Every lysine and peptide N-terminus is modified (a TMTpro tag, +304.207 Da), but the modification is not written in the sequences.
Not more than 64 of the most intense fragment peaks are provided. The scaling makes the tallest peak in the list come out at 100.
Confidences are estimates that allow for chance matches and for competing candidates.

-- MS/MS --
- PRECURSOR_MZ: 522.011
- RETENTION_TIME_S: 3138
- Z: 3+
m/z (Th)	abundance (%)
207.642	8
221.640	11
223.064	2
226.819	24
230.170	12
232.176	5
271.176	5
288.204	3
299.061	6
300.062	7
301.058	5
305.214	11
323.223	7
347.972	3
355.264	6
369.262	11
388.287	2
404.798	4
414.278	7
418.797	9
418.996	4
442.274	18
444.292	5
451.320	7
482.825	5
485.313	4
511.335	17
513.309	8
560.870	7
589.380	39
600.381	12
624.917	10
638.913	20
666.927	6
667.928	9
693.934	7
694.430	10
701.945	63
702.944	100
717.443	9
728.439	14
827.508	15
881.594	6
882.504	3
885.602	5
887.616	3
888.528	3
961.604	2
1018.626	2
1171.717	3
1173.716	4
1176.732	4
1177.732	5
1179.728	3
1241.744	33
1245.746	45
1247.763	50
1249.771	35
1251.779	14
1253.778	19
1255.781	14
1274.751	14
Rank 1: KVQGVGVLR (almost certain)
Modified residues: only the fixed ones | Explained intensity: 21% | Species: Bdellovibrio bacteriovorus
Fragment annotation: 288.204 = y2, 444.292 = y4, 600.381 = y6, 728.439 = y7, 827.508 = y8, 369.262 = b1++, 418.797 = b2++, 482.825 = b3++, 511.335 = b4++, 560.870 = b5++, 589.380 = b6++, 638.913 = b7++, 271.176 = y2-NH3, 305.214 = intact tag

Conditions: Species sampled: Bdellovibrio bacteriovorus HD100. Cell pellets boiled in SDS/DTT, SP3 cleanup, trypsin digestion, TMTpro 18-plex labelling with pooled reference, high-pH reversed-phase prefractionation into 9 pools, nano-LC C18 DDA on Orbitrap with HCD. Conditions of this sample: strain: HD100 and K-12 MG1655; material: cell pellet; genotype: wild type; medium: Ca/HEPES buffer. Peptides were produced with trypsin as the protease. Which instrument? Orbitrap Fusion Lumos.